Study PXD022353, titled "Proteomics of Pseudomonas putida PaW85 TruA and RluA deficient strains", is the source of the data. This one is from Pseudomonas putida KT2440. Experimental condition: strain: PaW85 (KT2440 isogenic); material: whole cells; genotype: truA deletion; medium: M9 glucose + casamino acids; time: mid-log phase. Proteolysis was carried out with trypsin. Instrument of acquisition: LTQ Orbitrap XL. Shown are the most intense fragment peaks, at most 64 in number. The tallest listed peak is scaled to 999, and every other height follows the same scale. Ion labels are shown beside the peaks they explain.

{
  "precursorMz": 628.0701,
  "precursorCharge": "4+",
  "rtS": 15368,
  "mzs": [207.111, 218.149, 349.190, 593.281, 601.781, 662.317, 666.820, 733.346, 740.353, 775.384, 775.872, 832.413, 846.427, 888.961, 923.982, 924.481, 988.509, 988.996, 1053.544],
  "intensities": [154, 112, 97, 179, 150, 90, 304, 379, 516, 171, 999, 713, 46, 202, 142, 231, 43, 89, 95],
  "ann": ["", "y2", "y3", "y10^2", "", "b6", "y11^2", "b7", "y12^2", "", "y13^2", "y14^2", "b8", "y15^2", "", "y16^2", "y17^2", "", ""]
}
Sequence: IGSFEQALIAFFN(+0.98)RDHAELMAK
Conf.: 80%
Observed mass: 2508.251 Da